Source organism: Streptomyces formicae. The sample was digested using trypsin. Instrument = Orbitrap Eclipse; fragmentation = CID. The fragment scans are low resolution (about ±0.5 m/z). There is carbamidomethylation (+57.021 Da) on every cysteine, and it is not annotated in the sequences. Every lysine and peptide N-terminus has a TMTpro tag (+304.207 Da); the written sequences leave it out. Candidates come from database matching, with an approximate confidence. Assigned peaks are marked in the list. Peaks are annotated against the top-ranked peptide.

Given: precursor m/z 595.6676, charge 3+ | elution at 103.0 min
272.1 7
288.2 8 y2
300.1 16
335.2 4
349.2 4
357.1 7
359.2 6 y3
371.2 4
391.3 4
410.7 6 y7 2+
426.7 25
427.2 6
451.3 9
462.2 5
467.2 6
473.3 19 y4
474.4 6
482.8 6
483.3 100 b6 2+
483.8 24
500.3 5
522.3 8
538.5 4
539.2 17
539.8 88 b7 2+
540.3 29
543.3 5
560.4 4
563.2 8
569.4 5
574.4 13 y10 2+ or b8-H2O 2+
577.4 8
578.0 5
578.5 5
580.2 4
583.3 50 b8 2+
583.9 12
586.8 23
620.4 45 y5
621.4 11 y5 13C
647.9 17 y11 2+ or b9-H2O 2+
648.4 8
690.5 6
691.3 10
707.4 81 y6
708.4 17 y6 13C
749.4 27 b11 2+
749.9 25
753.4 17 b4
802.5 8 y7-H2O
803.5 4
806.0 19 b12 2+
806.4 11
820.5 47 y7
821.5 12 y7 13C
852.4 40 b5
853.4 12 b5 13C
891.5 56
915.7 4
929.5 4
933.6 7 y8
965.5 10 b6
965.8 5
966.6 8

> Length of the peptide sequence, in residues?
The peptide has 13 residues.

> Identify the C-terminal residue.
Arginine [R].

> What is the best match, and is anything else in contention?
* GEFDVLLSFNALR | firm